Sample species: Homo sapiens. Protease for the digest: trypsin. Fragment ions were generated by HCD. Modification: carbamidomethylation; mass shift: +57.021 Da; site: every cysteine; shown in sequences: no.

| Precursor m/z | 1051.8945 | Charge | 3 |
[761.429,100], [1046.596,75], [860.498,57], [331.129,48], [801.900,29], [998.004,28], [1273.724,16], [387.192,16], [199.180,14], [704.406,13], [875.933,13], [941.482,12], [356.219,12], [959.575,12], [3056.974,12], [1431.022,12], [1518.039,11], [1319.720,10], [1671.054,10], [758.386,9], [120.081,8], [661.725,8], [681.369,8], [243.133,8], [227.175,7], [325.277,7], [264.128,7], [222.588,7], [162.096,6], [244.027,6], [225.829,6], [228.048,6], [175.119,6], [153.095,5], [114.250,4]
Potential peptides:
1. LLEILAEHVHM(ox)SSGSFINISVVGPALTFR (90%)
Formula: C143H229N37O41S | Theoretical neutral mass: 3152.6692 Da | Source protein: Receptor-type tyrosine-protein phosphatase-like N (PTPRN, Q16849) | Location: 489-517
Fragment assignments: y1 = 175.119, y6 = 704.406, y7 = 761.429, y8 = 860.498, y9 = 959.575, y10 = 1046.596, y12 = 1273.724, b2 = 227.175, b3 = 356.219, b18++ = 998.004, b14-H2O++ = 758.386, b15-H2O++ = 801.900, a2 = 199.180, internal LE = 243.133, imm. F = 120.081